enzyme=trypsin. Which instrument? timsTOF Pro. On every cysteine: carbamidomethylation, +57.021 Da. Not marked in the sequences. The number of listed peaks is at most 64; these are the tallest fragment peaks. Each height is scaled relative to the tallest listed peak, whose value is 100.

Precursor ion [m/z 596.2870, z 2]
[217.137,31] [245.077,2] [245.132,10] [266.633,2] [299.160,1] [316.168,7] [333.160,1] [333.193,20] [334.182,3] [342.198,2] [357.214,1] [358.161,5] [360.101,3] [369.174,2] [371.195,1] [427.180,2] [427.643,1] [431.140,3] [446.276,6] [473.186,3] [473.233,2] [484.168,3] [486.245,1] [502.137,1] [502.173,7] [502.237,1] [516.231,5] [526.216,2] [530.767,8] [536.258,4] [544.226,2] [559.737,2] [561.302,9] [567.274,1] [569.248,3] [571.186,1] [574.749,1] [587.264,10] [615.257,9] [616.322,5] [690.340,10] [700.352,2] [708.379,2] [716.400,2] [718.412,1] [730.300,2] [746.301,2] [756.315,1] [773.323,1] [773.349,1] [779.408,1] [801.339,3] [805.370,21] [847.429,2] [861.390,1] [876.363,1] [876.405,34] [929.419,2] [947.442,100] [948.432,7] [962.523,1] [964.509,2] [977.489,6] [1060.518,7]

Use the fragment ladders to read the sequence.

Precursor at m/z 596.2870 and 2+, hence neutral mass 1190.559 Da.

y ladder from the C-terminus, baseline water + proton = 19.018:
y2 333.193: +314.175 = a gap, perhaps K + W
y3 446.276: +113.083 = L/I
y4 561.302: +115.026 = D
y5 690.340: +129.038 = E
y6 805.370: +115.030 = D
y7 876.405: +71.035 = A
y8 947.442: +71.037 = A
y9 1060.518: +113.076 = L/I
Step from the final y ion to the whole peptide (MH+): 131.05 = M

With a proton (1.007) as the starting point, the b ladder from the N-terminus reads:
b2 245.132: +244.125 = a gap, perhaps F + P, or L/I + M
b3 316.168: +71.036 = A
b? 502.237: +186.069 = a gap, perhaps W, or A + D, or E + G
b? 746.301: +244.064 = a gap, perhaps D + E
Interval from the last b ion to the full peptide (MH+ less H2O): 427.26 = a gap that this step does not resolve

What the steps support is MLAADEDL[314.175 Da]; they leave the rest open. L is written for L/I.

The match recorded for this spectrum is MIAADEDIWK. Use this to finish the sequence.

WK accounts for the 314.175 gap (calc. 314.174).
Total: 1190.564 Da calculated, 1190.559 Da from the precursor.

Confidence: 99%
Fragment ions: a(2) at 217.137; int(DE) at 245.077; b(2) at 245.132; b(3) at 316.168; y(2) at 333.193; int(EDI) at 358.161; int(DED) at 360.101; int(ADED) at 431.140; y(3) at 446.276; int(DEDI) at 473.186; b(5) at 502.237; y(9)++ at 530.767; y(4) at 561.302; y(5) at 690.340; b(7) at 746.301; y(6) at 805.370; y(7) at 876.405; y(8) at 947.442; y(9) at 1060.518